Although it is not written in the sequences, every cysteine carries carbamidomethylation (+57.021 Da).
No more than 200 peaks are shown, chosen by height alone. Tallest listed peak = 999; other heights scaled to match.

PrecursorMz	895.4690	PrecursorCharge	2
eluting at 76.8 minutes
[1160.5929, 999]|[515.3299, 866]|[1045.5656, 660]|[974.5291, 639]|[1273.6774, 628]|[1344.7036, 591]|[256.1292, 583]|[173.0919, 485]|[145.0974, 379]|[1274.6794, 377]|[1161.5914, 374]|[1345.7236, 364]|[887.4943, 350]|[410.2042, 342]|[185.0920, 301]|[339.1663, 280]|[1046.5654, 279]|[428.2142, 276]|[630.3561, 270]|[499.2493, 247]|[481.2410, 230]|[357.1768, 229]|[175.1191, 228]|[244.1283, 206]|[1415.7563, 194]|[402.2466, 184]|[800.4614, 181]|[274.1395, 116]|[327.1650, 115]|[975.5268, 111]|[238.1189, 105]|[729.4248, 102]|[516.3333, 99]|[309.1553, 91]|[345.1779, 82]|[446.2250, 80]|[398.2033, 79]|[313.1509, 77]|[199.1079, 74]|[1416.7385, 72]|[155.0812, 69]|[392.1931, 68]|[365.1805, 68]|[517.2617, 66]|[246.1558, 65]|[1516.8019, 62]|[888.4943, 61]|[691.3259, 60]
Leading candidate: TATTAALDASSAVDLGVAR [99%]
Chemical formula: C74H128N22O29 | Monoisotopic mass: 1788.9218 Da | Precursor error: +0.9 ppm | Intensity explained: 79% | Backbone bonds with an ion: 15 of 18 | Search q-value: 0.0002 | Order not fixed by the main ion series: T1-A2, L7-D8, G16-V17
Ion assignments:
b13	1160.5929
y5	515.3299
y11	1045.5656
y10	974.5291
y13	1273.6774
y14	1344.7036
b3-H2O	256.1292
b2	173.0919
a2	145.0974
y13 isotope	1274.6794
b13 isotope	1161.5914
y9	887.4943
y11 isotope	1046.5654
b5-H2O	428.2142
b6-H2O	499.2493
b4-H2O	357.1768
y1	175.1191
int TAA	244.1283
y15	1415.7563
y4	402.2466
y8	800.4614
b3	274.1395
y10 isotope	975.5268
y7	729.4248
y5 isotope	516.3333
int ATTA	345.1779
b5	446.2250
b2-H2O	155.0812
b6	517.2617
y2	246.1558
y16	1516.8019
y9 isotope	888.4943

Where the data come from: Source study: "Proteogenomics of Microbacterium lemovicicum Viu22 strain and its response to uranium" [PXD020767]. Origin (species): Microbacterium sp. LEw-1055. Sample details: strain: Viu22. The enzyme used for digestion was trypsin. Acquired on Q Exactive HF.